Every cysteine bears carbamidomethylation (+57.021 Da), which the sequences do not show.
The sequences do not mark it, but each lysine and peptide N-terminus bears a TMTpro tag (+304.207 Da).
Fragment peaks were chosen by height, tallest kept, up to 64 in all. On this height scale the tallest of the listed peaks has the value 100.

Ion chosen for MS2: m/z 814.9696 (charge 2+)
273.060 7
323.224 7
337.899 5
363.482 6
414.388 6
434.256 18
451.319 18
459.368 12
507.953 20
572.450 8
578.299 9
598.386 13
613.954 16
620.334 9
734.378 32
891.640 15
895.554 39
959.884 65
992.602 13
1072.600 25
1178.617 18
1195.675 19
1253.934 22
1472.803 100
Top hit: EWNPSLFK, 98%
Monoisotopic mass: 1627.9219 Da | Error: +1.7 ppm | Matched intensity: 33% | Bond coverage: 5 of 7 | From protein: Multidrug resistance-associated protein 1 (ABCC1, P33527) | Stretches of unproven order: P4-L6
Matched peaks: 434.256: b1, 451.319: y1, 598.386: y2, 620.334: b2, 734.378: b3, 895.554: y5, 1178.617: b7, 1195.675: y7

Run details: The specimen is from Homo sapiens. Sample conditions: run type: fraction series; extract: whole proteome (no phospho-enrichment); tmt channels: vehicle (DMSO) or ALK inhibitor (AL1), monoculture or coculture with fibroblasts, 4 replicates each; fraction: 21. Enzyme used for proteolysis: trypsin. Data acquired on Q Exactive.